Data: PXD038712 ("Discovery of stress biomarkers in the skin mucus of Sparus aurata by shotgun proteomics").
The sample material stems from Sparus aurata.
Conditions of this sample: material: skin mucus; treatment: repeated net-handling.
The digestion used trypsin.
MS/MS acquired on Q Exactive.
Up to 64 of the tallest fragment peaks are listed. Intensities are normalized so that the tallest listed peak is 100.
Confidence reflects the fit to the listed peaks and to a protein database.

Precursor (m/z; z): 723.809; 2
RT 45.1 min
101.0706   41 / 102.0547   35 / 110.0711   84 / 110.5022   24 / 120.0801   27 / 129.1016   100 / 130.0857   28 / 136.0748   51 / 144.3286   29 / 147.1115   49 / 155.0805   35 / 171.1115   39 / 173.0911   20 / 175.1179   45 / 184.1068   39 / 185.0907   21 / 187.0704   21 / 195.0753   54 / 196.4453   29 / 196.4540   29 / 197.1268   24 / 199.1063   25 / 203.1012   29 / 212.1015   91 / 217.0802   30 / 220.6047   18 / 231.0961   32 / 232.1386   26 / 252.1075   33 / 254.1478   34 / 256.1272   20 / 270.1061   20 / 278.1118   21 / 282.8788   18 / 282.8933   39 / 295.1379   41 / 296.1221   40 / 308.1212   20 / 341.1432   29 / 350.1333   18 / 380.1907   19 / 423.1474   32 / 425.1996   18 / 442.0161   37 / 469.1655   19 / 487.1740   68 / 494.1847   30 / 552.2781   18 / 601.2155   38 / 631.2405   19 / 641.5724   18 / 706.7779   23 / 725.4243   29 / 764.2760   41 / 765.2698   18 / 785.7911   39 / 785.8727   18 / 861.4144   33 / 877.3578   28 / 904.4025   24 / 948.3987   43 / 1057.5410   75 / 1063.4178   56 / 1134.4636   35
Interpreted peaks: 487.1740: y4+; 601.2155: y5+ +N; 764.2760: y6+ +Y; 877.3578: y7+ +L; 948.3987: y8+ +A; 1063.4178: y9+ +D; 1134.4636: y10+ +A; 212.1015: b2+ +NP; 469.1655: y4-H2O+; 195.0753: b2-NH3+; 295.1379: b3-H2O+; 296.1221: b3-NH3+; 184.1068: a2+; 102.0547: imm. E; 110.0711: imm. H; 136.0748: imm. Y
Best hit: NPTADALYNHSED
Confidence: confident
Elemental formula: C60H87N17O25
Share of listed intensity explained: 35%
Cleavages seen: 8 of 12
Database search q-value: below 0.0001
Source protein: EH-domain containing 4 (ehd4, A0A671V8X3)
Protein positions: 534-546
Residues whose order the peaks leave open: N1-P2, H10-D13